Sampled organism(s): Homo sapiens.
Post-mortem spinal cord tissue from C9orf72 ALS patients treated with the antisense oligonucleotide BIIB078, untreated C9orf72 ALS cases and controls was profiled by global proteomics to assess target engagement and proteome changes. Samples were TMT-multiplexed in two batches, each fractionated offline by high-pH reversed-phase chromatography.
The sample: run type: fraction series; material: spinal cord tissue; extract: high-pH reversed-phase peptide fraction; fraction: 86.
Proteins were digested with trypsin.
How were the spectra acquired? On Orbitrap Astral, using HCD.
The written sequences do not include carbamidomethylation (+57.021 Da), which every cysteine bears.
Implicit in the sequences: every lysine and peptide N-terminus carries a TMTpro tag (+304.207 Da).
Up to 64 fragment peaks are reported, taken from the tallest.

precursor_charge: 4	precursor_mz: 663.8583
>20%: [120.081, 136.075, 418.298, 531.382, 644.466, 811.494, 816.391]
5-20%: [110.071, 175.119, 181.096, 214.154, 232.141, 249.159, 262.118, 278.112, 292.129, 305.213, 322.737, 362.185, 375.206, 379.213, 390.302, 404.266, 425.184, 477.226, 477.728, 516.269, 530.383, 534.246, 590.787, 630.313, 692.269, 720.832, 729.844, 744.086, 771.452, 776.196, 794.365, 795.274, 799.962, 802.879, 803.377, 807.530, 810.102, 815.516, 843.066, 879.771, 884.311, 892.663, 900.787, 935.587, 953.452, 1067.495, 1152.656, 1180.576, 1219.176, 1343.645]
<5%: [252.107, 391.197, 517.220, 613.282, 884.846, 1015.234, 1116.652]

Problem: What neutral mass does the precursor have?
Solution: In daltons, 2651.404, from (m/z − 1.00728) × 4.

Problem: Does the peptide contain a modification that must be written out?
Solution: Nope.

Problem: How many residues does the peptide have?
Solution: 18 residues long.

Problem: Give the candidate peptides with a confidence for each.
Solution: LLLYQLFNYLNHWNHFGR (99%)

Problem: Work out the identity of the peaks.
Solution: imm. H = 110.071, imm. F = 120.081, imm. Y = 136.075, y1+ = 175.119, y2+ = 232.141, internal NH = 252.107, internal FN = 262.118, internal NY = 278.112, internal YQ = 292.129, cleaved tag = 305.213, y3-NH3+ = 362.185, internal LFN = 375.206, y3+ = 379.213, a1+ = 390.302, internal NYL = 391.197, b1+ = 418.298, internal FNY = 425.184, y7++ = 477.226, y7++ iso1 = 477.728, y4+ = 516.269, b2+ = 531.382, y8++ = 534.246, y9++ = 590.787, y5-NH3+ = 613.282, y5+ = 630.313, b3+ = 644.466, y11-NH3++ = 720.832, y12-NH3++ = 794.365, y12++ = 802.879, y12++ iso1 = 803.377, b4+ = 807.530, y6+ = 816.391, b5+ = 935.587, y7+ = 953.452, y8+ = 1067.495, y9+ = 1180.576, y10+ = 1343.645